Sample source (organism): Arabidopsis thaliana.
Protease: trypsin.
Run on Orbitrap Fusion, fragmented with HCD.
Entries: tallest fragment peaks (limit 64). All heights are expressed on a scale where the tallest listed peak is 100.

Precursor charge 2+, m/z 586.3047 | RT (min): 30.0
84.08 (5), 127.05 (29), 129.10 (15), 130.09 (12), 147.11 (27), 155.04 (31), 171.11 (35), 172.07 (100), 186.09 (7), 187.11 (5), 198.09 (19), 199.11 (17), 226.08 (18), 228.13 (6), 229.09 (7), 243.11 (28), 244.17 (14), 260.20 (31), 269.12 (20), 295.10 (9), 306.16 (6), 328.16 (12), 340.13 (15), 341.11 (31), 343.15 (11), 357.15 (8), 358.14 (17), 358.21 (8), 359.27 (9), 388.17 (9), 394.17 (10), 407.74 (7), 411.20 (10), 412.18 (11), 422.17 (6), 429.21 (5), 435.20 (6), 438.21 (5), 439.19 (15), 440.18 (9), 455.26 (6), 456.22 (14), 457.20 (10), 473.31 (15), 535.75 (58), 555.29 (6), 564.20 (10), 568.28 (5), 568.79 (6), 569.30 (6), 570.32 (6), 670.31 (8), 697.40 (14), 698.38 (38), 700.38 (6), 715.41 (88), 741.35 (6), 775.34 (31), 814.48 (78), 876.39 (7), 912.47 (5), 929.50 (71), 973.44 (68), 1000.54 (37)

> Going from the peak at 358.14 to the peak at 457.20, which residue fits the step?
The match is valine (V): gap 99.06, residue mass 99.07.

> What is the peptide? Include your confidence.
1) GNADVQNNVLK, probability 99%

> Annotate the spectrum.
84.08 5 Imm-K-17
127.05 29 none
129.10 15 y1-18
130.09 12 y1-17
147.11 27 y1
155.04 31 b2-17
171.11 35 none
172.07 100 b2
186.09 7 int(NA)
187.11 5 none
198.09 19 none
199.11 17 none
226.08 18 b3-17
228.13 6 int(VQ)
229.09 7 int(NN)
243.11 28 b3
244.17 14 none
260.20 31 y2
269.12 20 none
295.10 9 none
306.16 6 none
328.16 12 int(NNV)
340.13 15 b4-18
341.11 31 b4-17
343.15 11 none
357.15 8 int(QNN)
358.14 17 b4
358.21 8 y6^2+
359.27 9 y3
388.17 9 none
394.17 10 none
407.74 7 y7^2+
411.20 10 none
412.18 11 none
422.17 6 none
429.21 5 a5
435.20 6 none
438.21 5 none
439.19 15 b5-18
440.18 9 b5-17
455.26 6 none
456.22 14 int(VQNN)
457.20 10 b5
473.31 15 y4
535.75 58 none
555.29 6 none
564.20 10 none
568.28 5 none
568.79 6 none
569.30 6 none
570.32 6 y5-17
670.31 8 none
697.40 14 none
698.38 38 y6-17
700.38 6 none
715.41 88 y6
741.35 6 none
775.34 31 none
814.48 78 y7
876.39 7 none
912.47 5 none
929.50 71 y8
973.44 68 none
1000.54 37 y9
Apparently also in the isolation window: TPPTPQDEMR/2 at m/z 586.27, with 199.11 (b2); 306.16 (y2); 435.20 (y3); 775.34 (y6); 876.39 (y7); 973.44 (y8)